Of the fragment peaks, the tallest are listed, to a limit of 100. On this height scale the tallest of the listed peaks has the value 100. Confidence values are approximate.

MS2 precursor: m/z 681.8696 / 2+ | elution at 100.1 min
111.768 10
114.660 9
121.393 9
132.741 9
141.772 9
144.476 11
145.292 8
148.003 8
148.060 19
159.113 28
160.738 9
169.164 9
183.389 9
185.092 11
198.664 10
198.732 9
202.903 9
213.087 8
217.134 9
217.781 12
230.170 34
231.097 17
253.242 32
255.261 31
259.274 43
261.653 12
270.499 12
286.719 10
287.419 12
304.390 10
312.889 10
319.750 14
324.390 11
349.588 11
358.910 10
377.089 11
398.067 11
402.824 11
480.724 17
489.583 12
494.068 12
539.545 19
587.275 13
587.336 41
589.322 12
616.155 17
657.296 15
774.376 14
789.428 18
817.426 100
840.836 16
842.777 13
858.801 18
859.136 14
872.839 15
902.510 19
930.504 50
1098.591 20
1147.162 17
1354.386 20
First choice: DNK[TMT6plex]TELVSVE
P(correct): 0.55
Neutral mass: 1361.725 Da
What each peak is: {"y1": 148.06, "tag ion": 230.17, "b3": 587.34, "a5": 789.43, "b5": 817.43, "a6": 902.51, "b6": 930.50, "b8-H2O": 1098.59}

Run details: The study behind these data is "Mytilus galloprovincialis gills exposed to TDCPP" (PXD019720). The material is from Mytilus galloprovincialis. Peptides were produced with trypsin as the protease. Instrument = LTQ Orbitrap Elite.